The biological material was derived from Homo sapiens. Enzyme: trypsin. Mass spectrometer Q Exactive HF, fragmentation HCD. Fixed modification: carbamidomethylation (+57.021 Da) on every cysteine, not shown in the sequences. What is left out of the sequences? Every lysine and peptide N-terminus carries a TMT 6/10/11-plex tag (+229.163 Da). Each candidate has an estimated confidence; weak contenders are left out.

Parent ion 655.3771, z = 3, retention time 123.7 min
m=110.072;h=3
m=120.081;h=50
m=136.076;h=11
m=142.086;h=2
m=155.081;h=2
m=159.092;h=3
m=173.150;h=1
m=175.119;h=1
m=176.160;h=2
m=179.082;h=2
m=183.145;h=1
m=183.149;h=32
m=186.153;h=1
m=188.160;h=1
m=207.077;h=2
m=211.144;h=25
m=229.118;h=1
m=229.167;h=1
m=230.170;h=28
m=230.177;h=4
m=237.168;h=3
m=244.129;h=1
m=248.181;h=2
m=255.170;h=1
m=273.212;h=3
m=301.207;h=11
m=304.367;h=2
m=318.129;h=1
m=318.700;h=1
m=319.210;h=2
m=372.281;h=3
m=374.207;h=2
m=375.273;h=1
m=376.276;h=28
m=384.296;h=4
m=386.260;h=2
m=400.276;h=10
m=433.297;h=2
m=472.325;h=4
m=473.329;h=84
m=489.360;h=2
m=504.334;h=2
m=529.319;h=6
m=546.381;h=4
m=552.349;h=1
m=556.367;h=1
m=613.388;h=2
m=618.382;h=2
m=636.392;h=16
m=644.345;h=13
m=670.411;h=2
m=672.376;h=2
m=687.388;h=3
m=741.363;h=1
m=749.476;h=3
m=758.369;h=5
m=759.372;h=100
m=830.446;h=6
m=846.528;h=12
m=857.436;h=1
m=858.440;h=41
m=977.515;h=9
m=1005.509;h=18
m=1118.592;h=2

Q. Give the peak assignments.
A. imm. F = 120.081, imm. Y = 136.076, int IP-CO = 183.149, int IP = 211.144, int VE = 229.118, cleaved tag = 230.170, y2++ = 237.168, a1 = 273.212, b1 = 301.207, y3++ = 318.700, a2 = 372.281, int PLY = 374.207, y1 = 376.276, b2 = 400.276, y2 = 473.329, b3 = 529.319, y3-H2O = 618.382, y3 = 636.392, b4 = 644.345, b5-H2O = 741.363, y4 = 749.476, b5 = 759.372, a6 = 830.446, y5 = 846.528, b6 = 858.440, a7 = 977.515, b7 = 1005.509, b8 = 1118.592

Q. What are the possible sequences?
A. AVEDDVFIPLYPK (very strong)

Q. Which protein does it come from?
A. Intron Large complex component GCFC2 (GCFC2, P16383), residues 617 to 629.